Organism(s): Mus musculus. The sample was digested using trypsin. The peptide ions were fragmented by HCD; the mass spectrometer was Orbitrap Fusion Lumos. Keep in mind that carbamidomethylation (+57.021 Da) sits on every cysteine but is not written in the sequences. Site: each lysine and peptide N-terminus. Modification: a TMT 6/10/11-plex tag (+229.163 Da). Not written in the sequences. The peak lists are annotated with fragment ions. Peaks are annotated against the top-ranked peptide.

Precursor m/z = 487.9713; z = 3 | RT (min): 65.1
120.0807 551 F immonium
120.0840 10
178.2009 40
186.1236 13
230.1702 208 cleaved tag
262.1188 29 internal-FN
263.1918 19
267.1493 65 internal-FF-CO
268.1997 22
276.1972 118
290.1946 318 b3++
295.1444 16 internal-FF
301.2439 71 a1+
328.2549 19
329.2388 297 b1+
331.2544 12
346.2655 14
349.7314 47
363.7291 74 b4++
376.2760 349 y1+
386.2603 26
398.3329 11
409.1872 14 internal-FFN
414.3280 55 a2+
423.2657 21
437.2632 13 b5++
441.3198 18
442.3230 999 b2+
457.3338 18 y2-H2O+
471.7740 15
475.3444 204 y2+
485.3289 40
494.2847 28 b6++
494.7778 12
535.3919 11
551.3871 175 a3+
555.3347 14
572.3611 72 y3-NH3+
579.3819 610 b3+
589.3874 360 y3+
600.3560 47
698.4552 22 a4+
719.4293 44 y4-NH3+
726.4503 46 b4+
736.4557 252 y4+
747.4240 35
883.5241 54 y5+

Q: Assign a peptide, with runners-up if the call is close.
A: VLHFFNVK
Probability: 0.99

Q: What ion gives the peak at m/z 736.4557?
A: Peak at m/z 736.4557, assigned y4+: the last 4 residues (FNVK), charge 1+.

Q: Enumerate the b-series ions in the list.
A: b1, b2, b3, b4, b5 and b6.